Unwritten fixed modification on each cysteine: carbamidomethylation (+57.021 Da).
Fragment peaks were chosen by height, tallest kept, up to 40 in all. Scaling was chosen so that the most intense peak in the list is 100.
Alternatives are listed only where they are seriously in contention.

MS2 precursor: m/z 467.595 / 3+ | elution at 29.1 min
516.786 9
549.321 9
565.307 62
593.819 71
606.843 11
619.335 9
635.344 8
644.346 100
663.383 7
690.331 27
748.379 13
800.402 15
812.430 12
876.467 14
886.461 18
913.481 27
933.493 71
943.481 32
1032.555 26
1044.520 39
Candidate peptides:
#1 ITGPVGKEMLMPK - 50%
#2 LTGPVGKEMLMPK - 50%
The I/L forms fit the peaks equally well.
Annotated peaks (best match): {"y9++": 516.79, "y10++": 565.31, "y11++": 593.82, "y5+": 619.34, "y12-H2O++": 635.34, "y12++": 644.35, "y6+": 748.38, "y7+": 876.47, "b9+": 913.48, "y8+": 933.49, "y9+": 1032.56}

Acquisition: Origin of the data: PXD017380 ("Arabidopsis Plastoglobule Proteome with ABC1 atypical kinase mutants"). Sampled organism(s): Arabidopsis thaliana. Experimental condition: strain: Col-0; time: 2.5 weeks growth; medium: soil, 16 hour photoperiod. Protease for the digest: trypsin. Spectra from Q Exactive.